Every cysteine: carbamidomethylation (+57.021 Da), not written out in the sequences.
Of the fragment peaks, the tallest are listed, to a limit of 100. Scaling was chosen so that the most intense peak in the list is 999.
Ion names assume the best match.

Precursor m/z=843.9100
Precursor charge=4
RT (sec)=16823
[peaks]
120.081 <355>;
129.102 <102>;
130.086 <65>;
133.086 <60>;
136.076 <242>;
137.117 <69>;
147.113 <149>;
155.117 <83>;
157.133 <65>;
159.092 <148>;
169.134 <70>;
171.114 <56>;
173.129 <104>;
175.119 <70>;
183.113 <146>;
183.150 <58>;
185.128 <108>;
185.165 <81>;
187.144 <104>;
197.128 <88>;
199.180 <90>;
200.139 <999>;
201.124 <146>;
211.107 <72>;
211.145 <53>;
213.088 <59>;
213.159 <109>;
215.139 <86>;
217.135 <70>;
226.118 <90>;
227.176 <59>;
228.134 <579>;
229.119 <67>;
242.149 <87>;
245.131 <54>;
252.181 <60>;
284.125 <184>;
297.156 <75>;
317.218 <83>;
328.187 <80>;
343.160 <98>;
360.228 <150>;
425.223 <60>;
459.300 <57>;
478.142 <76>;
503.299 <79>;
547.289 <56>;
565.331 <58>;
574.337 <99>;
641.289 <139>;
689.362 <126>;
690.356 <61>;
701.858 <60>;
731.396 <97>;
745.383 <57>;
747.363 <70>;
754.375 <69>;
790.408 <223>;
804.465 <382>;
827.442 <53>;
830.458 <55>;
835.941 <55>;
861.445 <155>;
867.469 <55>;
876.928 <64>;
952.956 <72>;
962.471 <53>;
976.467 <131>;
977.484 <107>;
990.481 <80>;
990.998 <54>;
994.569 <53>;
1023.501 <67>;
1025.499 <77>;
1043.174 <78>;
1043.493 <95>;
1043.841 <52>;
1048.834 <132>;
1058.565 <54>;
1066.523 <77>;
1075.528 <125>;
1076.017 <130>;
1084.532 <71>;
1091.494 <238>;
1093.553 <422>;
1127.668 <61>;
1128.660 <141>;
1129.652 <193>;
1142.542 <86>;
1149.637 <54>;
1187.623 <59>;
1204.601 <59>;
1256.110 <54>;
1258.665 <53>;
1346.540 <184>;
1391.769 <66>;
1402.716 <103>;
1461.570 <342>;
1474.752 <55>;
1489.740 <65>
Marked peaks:
mz,ion
147.11,y1 +K
317.22,y3 +GI
503.30,y4 +W
574.34,y5 +A
689.36,y6 +D
790.41,y7 +T
861.45,y8 +A
976.47,y9 +D
1091.49,y10 +D
1048.83,y28^3+
228.13,b2 +NL
990.48,b17^2+
1084.53,b19^2+ +ST
129.10,y1-18
130.09,y1-17
211.11,b2-17
297.16,b3-18
1076.02,b19-17^2+
200.14,a2
159.09,Imm-W
Peptide call: NLSQILSDREEIAHNMQSTLDDATDAWGIK at M+1 (0.90)
PTMs: none
Molecular formula: C142H227N41O52S
Matched intensity: 32%
Source protein: Stomatin (STOM, P27105)
Residues: 159-188
Organism: Homo sapiens
Order not shown by the fragments: N1-L2, S3-Q17, S18-T19, G28-I29

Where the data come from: organism=Homo sapiens. The sample: material: cells. The digestion used trypsin. MS/MS fragmentation: HCD.